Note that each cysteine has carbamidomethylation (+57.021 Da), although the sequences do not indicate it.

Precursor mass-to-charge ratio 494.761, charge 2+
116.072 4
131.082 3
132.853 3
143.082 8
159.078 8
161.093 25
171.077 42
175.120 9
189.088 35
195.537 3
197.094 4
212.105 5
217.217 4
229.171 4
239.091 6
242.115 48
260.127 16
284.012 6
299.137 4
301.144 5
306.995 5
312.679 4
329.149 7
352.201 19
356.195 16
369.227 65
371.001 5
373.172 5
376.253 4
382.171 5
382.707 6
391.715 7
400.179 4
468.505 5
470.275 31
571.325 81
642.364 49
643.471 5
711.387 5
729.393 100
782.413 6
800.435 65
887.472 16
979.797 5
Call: TSASATTPPR (very strong, 99%)
Mods: none | Chemical formula: C40H69N13O16 | Theoretical neutral mass: 987.4985 Da | Taxon: Homo sapiens | Residues whose order the peaks leave open: none
Assigned peaks: 175.120 (y1 +R), 369.227 (y3 +PP), 470.275 (y4 +T), 571.325 (y5 +T), 642.364 (y6 +A), 729.393 (y7 +S), 800.435 (y8 +A), 887.472 (y9 +S), 189.088 (b2 +TS), 260.127 (b3 +A), 352.201 (y3-NH3), 312.679 (y6-H2O²⁺), 711.387 (y7-H2O), 356.195 (y7-H2O²⁺), 782.413 (y8-H2O), 391.715 (y8-H2O²⁺), 171.077 (b2-H2O), 242.115 (b3-H2O), 329.149 (b4-H2O), 400.179 (b5-H2O), 161.093 (a2), 131.082 (int. SA-CO), 159.078 (int. SA)

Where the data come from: Origin (species): Homo sapiens. The technique used to fragment the peptides was HCD.